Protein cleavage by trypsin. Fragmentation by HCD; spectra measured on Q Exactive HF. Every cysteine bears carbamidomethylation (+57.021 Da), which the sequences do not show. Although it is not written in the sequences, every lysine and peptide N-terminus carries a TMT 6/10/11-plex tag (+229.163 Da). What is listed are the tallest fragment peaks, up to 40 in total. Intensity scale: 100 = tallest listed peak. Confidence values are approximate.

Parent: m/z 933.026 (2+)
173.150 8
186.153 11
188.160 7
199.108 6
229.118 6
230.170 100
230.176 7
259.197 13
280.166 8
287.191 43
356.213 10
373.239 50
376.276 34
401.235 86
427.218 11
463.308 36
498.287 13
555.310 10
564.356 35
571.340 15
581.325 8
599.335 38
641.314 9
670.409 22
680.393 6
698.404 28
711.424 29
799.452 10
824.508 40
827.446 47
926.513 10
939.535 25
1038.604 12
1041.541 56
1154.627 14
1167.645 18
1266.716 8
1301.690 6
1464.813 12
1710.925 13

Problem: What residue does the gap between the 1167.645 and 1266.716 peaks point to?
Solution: gap=99.071; residue=valine (V); residue mass=99.068

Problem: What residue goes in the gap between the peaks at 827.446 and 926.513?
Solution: Gap of 99.067 observed, consistent with residue mass 99.068 for valine (V).

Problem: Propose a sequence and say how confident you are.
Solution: GNPTVEVDLFTSK [99%]

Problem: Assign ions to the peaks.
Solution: cleaved tag (230.170), b2 (401.235), b8 (1041.541), a2 (373.239), b6 (827.446), b1 (287.191), y5 (824.508), b4 (599.335), y2 (463.308), y3 (564.356), y1 (376.276), y4 (711.424), b5 (698.404), y6 (939.535), a5 (670.409), y8 (1167.645), a4 (571.340), b9 (1154.627), b3 (498.287), a1 (259.197), y7 (1038.604), y11 (1464.813), internal-PTVE (427.218), b7 (926.513), a6 (799.452), internal-PTVEVD (641.314), b4-H2O (581.325), y9 (1266.716), b5-H2O (680.393), internal-PT (199.108), b10 (1301.690), internal-VE (229.118)

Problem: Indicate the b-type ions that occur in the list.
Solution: b1, b2, b3, b4, b5, b6, b7, b8, b9 and b10.

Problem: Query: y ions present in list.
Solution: y1, y2, y3, y4, y5, y6, y7, y8, y9 and y11.

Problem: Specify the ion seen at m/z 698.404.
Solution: m/z 698.404 represents b5, namely the first 5 residues (GNPTV), charge 1+.